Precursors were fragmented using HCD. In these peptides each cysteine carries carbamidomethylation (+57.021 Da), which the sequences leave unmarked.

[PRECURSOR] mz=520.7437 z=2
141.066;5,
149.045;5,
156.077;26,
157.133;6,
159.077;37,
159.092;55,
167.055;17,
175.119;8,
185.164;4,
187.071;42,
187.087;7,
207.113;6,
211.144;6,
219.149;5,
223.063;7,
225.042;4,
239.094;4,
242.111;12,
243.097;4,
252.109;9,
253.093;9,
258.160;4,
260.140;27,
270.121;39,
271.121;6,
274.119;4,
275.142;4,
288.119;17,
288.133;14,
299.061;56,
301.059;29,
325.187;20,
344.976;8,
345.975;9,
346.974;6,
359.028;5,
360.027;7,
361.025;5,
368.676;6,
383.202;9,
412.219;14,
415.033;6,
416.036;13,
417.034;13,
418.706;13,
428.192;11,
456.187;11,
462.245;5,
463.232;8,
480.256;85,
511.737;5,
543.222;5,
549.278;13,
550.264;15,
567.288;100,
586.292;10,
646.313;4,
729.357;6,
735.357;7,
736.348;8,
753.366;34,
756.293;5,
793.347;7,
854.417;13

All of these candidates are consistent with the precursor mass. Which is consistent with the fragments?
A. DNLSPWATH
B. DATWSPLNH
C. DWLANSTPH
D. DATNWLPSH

Candidate B. The matched b and y ions number 2 for A, 10 for B, 2 for C and 6 for D.

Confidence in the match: 99%
Assigned peaks:
ion	m/z
y1	156.08
y2	270.12
y3	383.20
y4	480.26
y5	567.29
y6	753.37
y7	854.42
y8^2	463.23
b2	187.07
b3	288.12
y2-18	252.11
y2-17	253.09
y4-18	462.25
y5-18	549.28
y5-17	550.26
y5-18^2	275.14
y6-18	735.36
y6-17	736.35
y6-17^2	368.68
y7-18^2	418.71
b4-18	456.19
b5-18	543.22
a2	159.08
precursor-18^2	511.74
PL internal	211.14
TW-28 internal	260.14
WS internal	274.12
TW internal	288.13
PLN internal	325.19
SPLN internal	412.22
immonium W	159.09